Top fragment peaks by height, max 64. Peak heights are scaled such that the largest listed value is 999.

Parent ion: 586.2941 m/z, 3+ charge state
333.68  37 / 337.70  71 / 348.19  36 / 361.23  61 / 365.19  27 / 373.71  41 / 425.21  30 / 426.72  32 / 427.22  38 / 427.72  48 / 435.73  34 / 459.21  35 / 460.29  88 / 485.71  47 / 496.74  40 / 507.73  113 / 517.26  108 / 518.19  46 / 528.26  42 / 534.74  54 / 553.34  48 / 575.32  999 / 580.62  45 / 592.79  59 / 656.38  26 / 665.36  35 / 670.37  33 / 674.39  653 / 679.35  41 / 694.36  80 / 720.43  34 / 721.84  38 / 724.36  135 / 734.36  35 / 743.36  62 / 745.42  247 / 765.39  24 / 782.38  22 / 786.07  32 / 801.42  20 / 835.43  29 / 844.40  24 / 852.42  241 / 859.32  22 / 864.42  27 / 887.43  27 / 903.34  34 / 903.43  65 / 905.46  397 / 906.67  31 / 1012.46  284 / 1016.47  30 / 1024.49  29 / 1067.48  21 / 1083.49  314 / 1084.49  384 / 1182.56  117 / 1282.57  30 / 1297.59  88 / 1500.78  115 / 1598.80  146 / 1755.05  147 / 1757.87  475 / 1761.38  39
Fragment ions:
460.29,y3
575.32,y4
674.39,y5
337.70,y5^2
745.42,y6
905.46,y7
517.26,y8^2
743.36,y12^2
1598.80,y13
835.43,y14^2
724.36,b7
852.42,b8
426.72,b8^2
1012.46,b9
1083.49,b10
1182.56,b11
1297.59,b12
656.38,y5-H2O
887.43,y7-H2O
734.36,y12-H2O^2
580.62,precursor-NH3^3
1084.49,b10 13C
Rank 1: SALEHSVQC(cam)AVDVK(cm)R 75% or another sequence or form 25%

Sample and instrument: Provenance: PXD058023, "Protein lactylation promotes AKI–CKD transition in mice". The sample analysed here came from Mus musculus. Recorded for this sample: material: kidney. Enzyme: trypsin. Instrument used: timsTOF Pro. Charge deconvolution was applied to those fragments whose charge was readable.